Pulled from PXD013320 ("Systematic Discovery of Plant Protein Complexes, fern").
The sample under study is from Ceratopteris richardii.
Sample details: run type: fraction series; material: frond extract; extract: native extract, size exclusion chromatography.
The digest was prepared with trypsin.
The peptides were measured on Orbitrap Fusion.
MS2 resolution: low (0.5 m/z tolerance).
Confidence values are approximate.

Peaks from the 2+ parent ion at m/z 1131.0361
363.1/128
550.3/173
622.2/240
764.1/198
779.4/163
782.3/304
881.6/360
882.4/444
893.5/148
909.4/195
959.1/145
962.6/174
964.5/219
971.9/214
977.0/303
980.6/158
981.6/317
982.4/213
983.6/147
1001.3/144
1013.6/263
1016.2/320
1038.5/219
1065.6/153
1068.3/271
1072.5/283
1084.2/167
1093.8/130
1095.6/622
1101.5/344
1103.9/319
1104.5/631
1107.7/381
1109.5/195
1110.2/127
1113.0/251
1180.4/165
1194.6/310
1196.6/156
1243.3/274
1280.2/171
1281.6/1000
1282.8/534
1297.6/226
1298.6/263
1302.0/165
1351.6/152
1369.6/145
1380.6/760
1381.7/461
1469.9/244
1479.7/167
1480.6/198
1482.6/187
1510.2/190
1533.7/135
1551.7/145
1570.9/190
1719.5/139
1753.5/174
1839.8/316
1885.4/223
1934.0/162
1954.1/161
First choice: GAM[Oxidation]EYTIVVSETANSPATLQY (confidence 0.90)
Mass error: +0.3 ppm
Share of listed intensity explained: 36%
Bonds covered: 8 of 20
Precursor neutral mass: 2260.058 Da
Specificity: one end was not made by the enzyme
Residues whose order the peaks leave open: G1-I7, S15-Y21
Marked peaks:
779.4	y(7)
893.5	y(8)
964.5	y(9)
1065.6	y(10)
1194.6	y(11)
1281.6	y(12)
1380.6	y(13)
1479.7	y(14)
782.3	b(7)
881.6	b(8)
980.6	b(9)
1196.6	b(11)
1297.6	b(12)
1482.6	b(14)
550.3	b(5)-H2O
962.6	b(9)-H2O
1551.7	b(15)-H2O
1934.0	b(19)-H2O
1282.8	y(12) 13C
1381.7	y(13) 13C